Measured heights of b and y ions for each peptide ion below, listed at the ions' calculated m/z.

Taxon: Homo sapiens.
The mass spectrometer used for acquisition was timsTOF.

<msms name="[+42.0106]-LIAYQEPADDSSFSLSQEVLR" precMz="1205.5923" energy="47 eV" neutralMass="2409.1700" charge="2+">
<mz>340.223 503.286 516.314 631.345 760.388 844.489 857.440 928.477 931.521 1158.531 1245.563 1252.653 1332.595 1650.797</mz>
<intensity>753 546 999 161 645 838 645 461 315 284 423 254 300 592</intensity>
<ann>"b3" "b4" "y4" "b5" "b6" "y7" "b7" "b8" "y8" "b10" "b11" "y11" "b12" "y15"</ann>
</msms>

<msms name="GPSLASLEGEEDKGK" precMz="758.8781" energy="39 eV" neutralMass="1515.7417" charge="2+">
<mz>332.229 355.198 426.235 447.256 576.299 626.351 705.341 755.393 762.363 812.415 891.405 941.457 1004.490 1091.521 1162.559 1185.527 1275.643 1362.675</mz>
<intensity>296 434 406 555 483 357 390 401 702 999 840 187 423 851 313 412 132 252</intensity>
<ann>"y3" "b4" "b5" "y4" "y5" "b7" "y6" "b8" "y7" "b9" "y8" "b10" "y9" "y10" "y11" "b12" "y12" "y13"</ann>
</msms>

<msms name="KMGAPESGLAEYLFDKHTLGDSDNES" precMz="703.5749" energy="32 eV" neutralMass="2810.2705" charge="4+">
<mz>388.201 614.297 758.350 871.434 942.471 1071.514</mz>
<intensity>999 580 561 514 552 590</intensity>
<ann>"b4" "b6" "b8" "b9" "b10" "b11"</ann>
</msms>

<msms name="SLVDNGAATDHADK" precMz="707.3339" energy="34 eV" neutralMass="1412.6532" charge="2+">
<mz>333.177 470.236 585.263 944.432 1081.491 1114.476</mz>
<intensity>360 369 810 252 999 504</intensity>
<ann>"y3" "y4" "y5" "b10" "b11" "y11"</ann>
</msms>

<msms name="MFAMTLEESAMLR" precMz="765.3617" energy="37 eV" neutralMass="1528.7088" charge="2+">
<mz>279.116 288.203 350.153 419.243 481.194 490.281 577.313 582.241 695.326 706.355 824.368 835.398 948.482 953.411 1049.530 1111.480 1180.570 1242.520 1251.607 1398.676</mz>
<intensity>987 96 883 114 999 161 460 104 237 544 104 962 581 245 937 104 161 82 235 72</intensity>
<ann>"b2" "y2" "b3" "y3" "b4" "y4" "y5" "b5" "b6" "y6" "b7" "y7" "y8" "b8" "y9" "b10" "y10" "b11" "y11" "y12"</ann>
</msms>

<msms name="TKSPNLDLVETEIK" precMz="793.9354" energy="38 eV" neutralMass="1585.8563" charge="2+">
<mz>260.197 317.182 619.330 641.362 718.398 756.389 946.509 1270.689 1357.721</mz>
<intensity>999 461 341 278 512 398 253 303 196</intensity>
<ann>"y2" "b3" "y5" "b6" "y6" "b7" "y8" "y11" "y12"</ann>
</msms>

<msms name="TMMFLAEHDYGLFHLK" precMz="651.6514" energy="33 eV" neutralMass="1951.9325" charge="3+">
<mz>233.095 364.136 511.204 538.731 565.293 620.262 624.288 629.814 657.408 665.333 705.315 714.430 721.875 795.409 860.929 877.493 903.921 926.450 992.520 1129.579 1258.621 1296.539 1329.659 1442.743</mz>
<intensity>406 440 390 432 796 402 309 550 631 999 140 119 694 588 762 131 292 148 428 123 195 322 190 313</intensity>
<ann>"b2" "b3" "b4" "b9(2+)" "y9(2+)" "b10(2+)" "b5" "y10(2+)" "y5" "y11(2+)" "b12(2+)" "y6" "y12(2+)" "y13(2+)" "y14(2+)" "y7" "b15(2+)" "y15(2+)" "y8" "y9" "y10" "b11" "y11" "y12"</ann>
</msms>

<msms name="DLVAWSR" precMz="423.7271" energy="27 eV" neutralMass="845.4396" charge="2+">
<mz>229.118 262.151 328.187 448.230 519.267 618.336</mz>
<intensity>113 123 110 135 999 307</intensity>
<ann>"b2" "y2" "b3" "y3" "y4" "y5"</ann>
</msms>

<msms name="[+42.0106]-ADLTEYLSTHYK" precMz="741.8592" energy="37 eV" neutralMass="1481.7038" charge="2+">
<mz>310.176 342.166 443.214 447.235 548.283 572.256 635.315 735.320 748.399 911.462 1040.505 1141.552 1254.636</mz>
<intensity>558 449 503 658 999 798 612 333 565 767 612 434 372</intensity>
<ann>"y2" "b3" "b4" "y3" "y4" "b5" "y5" "b6" "y6" "y7" "y8" "y9" "y10"</ann>
</msms>

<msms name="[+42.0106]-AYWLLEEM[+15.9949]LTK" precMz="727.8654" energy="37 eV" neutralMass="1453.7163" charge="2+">
<mz>463.198 508.280 576.282 637.323 689.366 766.365 879.449 992.533 1308.618 1341.676</mz>
<intensity>999 82 282 142 290 220 395 370 122 77</intensity>
<ann>"b3" "y4" "b4" "y5" "b5" "y6" "y7" "y8" "b10" "y10"</ann>
</msms>

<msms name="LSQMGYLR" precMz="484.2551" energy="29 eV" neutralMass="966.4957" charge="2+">
<mz>201.123 288.203 451.266 508.288 639.328 767.387 854.419</mz>
<intensity>305 427 498 999 613 661 895</intensity>
<ann>"b2" "y2" "y3" "y4" "y5" "y6" "y7"</ann>
</msms>